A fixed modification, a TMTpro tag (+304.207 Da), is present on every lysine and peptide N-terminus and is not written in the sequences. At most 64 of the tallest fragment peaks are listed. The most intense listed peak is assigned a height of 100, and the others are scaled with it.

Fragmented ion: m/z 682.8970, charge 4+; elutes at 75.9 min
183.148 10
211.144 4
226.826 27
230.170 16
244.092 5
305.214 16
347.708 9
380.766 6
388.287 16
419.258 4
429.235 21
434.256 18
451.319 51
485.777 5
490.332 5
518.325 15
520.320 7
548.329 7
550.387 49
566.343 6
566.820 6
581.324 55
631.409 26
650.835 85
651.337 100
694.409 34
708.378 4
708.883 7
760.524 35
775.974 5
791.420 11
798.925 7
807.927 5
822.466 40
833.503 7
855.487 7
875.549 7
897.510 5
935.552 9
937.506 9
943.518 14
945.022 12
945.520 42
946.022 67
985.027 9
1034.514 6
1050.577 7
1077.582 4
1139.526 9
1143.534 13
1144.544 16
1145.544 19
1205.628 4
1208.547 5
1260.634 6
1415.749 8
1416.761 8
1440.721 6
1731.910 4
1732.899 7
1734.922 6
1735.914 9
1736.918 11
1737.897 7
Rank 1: EFLQLDQDQKDPIVK (prob. 0.99)
Modified residues: only the fixed ones | Monoisotopic mass: 2727.5629 Da | Matched intensity: 34% | Cleavages seen: 11 of 14 | Precursor neutral mass: 2727.559 Da
Ions assigned:
305.214,tag ion
380.766,y4²⁺
434.256,b1
451.319,y1
550.387,y2
581.324,b2
694.409,b3
760.524,y4
775.974,y8²⁺
791.420,internal DQKD
822.466,b4
875.549,y5
897.510,y10²⁺
935.552,b5
985.027,b11²⁺
1050.577,b6

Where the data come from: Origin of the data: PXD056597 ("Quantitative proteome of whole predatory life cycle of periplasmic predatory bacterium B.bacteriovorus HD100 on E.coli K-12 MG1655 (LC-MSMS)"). The sample is from Bdellovibrio bacteriovorus HD100. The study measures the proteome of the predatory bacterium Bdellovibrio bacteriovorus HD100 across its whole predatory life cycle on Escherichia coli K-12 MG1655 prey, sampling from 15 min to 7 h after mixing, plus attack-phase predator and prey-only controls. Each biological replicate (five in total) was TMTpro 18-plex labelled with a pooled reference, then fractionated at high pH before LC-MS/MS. Digestion of the proteins employed trypsin. The experiment used Orbitrap Fusion Lumos as its mass spectrometer.